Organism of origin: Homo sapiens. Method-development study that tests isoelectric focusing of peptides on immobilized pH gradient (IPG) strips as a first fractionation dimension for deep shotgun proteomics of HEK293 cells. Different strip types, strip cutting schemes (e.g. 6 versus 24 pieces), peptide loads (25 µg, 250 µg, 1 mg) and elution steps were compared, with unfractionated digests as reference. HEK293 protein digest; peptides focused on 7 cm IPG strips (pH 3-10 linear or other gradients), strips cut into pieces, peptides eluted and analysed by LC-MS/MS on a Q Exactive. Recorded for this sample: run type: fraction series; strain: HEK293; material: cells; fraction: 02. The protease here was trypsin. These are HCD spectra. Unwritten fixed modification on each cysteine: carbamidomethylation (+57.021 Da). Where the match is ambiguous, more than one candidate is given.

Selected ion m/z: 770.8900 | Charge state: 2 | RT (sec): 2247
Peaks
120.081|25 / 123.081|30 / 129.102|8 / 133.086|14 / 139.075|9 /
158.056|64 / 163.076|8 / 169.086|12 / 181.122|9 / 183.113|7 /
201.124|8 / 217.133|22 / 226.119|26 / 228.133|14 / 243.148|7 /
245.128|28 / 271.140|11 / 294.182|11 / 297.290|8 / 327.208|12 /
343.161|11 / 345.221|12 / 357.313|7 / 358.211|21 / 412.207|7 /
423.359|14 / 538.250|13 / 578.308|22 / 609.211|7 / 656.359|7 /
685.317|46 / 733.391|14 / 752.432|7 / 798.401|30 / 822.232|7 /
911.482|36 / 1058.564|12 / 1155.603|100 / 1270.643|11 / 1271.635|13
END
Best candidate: (carb)-NLDPFLLFDEFK, 0.99
Mods: carbamylation on the N-terminus | Formula: C74H105N15O21 | Mass error: +2.9 ppm | Matched intensity: 68% | Source protein: Pirin (PIR, O00625) | Position in protein: 35-46 | Residues whose order the peaks leave open: D9-E10, F11-K12
Annotated peaks: 1155.603 -> y9, 158.056 -> b1, 685.317 -> y5, 911.482 -> y7, 798.401 -> y6, 245.128 -> internal PF, 120.081 -> imm F, 217.133 -> internal PF-CO, 578.308 -> y9^2+, 358.211 -> internal PFL, 733.391 -> internal PFLLFD, 1271.635 -> y10 isotope, 538.250 -> y4, 1058.564 -> y8, 271.140 -> b2, 1270.643 -> y10, 294.182 -> y2, 129.102 -> y1-H2O, 243.148 -> a2